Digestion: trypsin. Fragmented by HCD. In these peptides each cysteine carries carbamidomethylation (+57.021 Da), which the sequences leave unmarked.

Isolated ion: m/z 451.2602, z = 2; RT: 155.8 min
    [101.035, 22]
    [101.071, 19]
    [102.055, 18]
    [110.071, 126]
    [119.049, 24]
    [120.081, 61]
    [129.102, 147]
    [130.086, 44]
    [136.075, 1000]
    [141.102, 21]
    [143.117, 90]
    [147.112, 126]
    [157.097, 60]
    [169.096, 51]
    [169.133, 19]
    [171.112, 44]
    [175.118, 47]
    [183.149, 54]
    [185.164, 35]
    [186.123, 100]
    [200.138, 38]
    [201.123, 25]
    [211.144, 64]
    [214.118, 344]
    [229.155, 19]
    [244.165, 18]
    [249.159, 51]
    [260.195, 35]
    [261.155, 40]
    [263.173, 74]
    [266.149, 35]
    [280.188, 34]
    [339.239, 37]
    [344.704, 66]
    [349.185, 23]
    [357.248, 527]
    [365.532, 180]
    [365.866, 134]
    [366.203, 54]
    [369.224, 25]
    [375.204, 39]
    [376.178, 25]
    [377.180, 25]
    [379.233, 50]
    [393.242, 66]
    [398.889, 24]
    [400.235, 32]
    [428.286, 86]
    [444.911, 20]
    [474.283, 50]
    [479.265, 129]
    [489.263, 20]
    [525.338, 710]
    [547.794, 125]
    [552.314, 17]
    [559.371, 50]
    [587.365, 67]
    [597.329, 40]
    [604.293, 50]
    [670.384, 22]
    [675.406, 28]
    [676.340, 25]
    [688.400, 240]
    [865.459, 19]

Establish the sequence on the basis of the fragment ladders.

The precursor at m/z 451.2602, charge 2+, has a neutral mass of 900.506 Da.

y ladder, read from the C-terminal end, beginning with water plus a proton (19.018):
y1 147.112: +128.094 = K
y2 260.195: +113.083 = L/I
y3 357.248: +97.053 = P
y4 428.286: +71.038 = A
y5 525.338: +97.052 = P
y6 688.400: +163.062 = Y
Interval from the last y ion to the full peptide (MH+): 213.11 = a mass that would fit G + R, or N + V

b series, read from the N-terminus, starting from a proton (1.007):
b1 101.035: +100.028 = G with the terminal +43.01
b2 214.118: +113.083 = L/I
b3 377.180: +163.062 = Y

The match is the peptide [Carbamyl]-GLYPAPLK. Its calculated mass is 900.507 Da. Telling L from I takes more than these masses.

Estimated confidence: confident
Annotation:
147.11	y1 +K
260.20	y2 +L
357.25	y3 +P
428.29	y4 +A
525.34	y5 +P
263.17	y5²⁺
688.40	y6 +Y
344.70	y6²⁺
101.04	b1 +[Carbamyl]-G
214.12	b2 +L
377.18	b3 +Y
129.10	y1-H2O
130.09	y1-NH3
339.24	y3-H2O
186.12	a2
349.19	a3
141.10	PA-CO internal
169.10	PA internal
183.15	PL-CO internal
211.14	PL internal
266.15	PAP internal
379.23	PAPL internal
136.08	immonium Y